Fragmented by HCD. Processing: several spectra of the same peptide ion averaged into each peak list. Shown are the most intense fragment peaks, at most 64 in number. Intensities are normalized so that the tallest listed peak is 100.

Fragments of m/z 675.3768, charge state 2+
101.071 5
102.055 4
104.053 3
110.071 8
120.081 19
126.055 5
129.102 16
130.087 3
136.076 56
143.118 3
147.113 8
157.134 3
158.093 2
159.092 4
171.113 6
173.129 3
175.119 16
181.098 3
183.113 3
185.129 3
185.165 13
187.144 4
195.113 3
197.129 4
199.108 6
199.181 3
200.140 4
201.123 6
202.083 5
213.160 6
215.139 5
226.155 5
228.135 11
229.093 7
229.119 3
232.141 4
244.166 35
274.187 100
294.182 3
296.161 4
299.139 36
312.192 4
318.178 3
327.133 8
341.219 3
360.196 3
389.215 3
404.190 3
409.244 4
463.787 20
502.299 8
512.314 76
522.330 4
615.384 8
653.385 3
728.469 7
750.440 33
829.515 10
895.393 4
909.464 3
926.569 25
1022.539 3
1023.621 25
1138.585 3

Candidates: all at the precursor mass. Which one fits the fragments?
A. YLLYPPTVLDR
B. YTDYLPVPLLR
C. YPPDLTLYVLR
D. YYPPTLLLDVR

Option D: YYPPTLLLDVR.

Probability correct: 99%
Labelled peaks: [(136.076, "Imm-Y"), (158.093, "y1-NH3"), (171.113, "int. PT-CO"), (175.119, "y1"), (181.098, "int. PT-H2O"), (187.144, "int. TL-CO"), (195.113, "int. PP"), (197.129, "int. TL-H2O"), (199.108, "int. PT"), (201.123, "int. LD-CO"), (215.139, "int. TL"), (229.119, "int. LD"), (274.187, "y2"), (294.182, "int. PTL-H2O"), (296.161, "int. PPT"), (299.139, "a2"), (312.192, "int. PTL"), (327.133, "b2"), (389.215, "y3"), (409.244, "int. PPTL"), (463.787, "y8^2"), (502.299, "y4"), (512.314, "y9^2"), (522.330, "int. PPTLL"), (615.384, "y5"), (653.385, "int. PTLLLD"), (728.469, "y6"), (829.515, "y7"), (926.569, "y8"), (1023.621, "y9")]